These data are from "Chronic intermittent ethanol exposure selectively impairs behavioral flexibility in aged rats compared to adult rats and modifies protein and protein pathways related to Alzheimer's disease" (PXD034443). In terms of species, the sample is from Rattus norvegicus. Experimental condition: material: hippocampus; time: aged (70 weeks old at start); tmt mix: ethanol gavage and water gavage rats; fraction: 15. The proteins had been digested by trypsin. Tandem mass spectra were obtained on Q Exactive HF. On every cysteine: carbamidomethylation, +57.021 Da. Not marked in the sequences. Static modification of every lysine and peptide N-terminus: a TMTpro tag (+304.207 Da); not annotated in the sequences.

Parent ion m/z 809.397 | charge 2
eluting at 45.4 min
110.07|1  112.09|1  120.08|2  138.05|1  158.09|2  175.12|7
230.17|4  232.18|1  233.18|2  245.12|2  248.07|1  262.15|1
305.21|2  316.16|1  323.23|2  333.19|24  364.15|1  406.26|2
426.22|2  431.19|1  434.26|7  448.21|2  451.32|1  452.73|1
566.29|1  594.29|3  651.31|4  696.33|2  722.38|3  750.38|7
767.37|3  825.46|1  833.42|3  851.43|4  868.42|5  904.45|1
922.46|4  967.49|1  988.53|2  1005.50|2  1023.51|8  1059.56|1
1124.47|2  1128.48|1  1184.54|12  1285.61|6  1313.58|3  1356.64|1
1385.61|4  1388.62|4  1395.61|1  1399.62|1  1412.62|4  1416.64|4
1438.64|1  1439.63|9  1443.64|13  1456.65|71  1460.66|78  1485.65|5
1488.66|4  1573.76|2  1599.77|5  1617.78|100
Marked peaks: Imm-R-NH3 112.09 | Imm-F 120.08 | y1-NH3 158.09 | y1 175.12 | y2-NH3 245.12 | y2 262.15 | cleaved tag 305.21 | y3-NH3 316.16 | y3 333.19 | internal TFD 364.15 | a1 406.26 | y4-NH3 431.19 | b1 434.26 | y4 448.21 | a2 566.29 | b2 594.29 | b3 651.31 | y6 696.33 | a4 722.38 | b4 750.38 | y7 767.37 | b5-H2O 833.42 | b5 851.43 | y8 868.42 | b6-H2O 904.45 | b6 922.46 | y9 967.49 | b7-H2O 1005.50 | b7 1023.51 | y11 1184.54 | b9 1285.61 | b10 1356.64 | parent 1617.78
Proposed peptides:
1. ECGVTATFDASR: high, 99%
Modifications: only the fixed ones | Elemental formula: C61[13C]7H109N17[15N]2O24S | Matched intensity: 49% | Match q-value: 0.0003 | Observed mass: 1616.779 Da | Order not fixed by the main ion series: none